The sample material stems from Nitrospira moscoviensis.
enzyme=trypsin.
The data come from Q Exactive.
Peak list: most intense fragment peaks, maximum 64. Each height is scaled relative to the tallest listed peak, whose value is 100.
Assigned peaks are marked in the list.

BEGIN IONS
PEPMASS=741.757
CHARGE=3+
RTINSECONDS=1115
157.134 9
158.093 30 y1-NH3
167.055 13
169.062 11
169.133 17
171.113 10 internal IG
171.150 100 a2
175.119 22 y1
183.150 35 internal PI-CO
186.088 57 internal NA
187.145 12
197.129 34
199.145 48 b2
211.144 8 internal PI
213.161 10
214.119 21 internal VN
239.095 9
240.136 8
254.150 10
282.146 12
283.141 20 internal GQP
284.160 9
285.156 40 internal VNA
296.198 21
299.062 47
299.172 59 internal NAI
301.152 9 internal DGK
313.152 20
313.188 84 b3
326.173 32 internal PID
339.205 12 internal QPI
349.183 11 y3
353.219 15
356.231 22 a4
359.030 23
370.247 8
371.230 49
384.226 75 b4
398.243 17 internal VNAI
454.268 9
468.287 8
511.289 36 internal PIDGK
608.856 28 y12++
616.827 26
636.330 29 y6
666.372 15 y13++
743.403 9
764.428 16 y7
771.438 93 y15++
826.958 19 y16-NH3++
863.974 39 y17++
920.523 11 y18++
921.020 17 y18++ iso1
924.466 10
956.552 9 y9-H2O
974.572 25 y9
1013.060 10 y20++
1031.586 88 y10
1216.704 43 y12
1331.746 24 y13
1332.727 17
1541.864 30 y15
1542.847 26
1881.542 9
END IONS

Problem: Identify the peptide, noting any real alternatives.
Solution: VVNAIGQPIDGKGPIKSSLSSR
Match confidence: 0.99
Other possibilities: none

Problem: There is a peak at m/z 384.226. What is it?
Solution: The m/z 384.226 peak is b4, meaning the first 4 residues (VVNA), charge 1+.

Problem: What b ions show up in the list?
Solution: b2, b3 and b4.

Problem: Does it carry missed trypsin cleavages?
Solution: Total missed: 2 (after K12 and K16).

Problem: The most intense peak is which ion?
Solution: m/z 171.150 is assigned as a2, that is, the first 2 residues (VV), charge 1+, minus CO.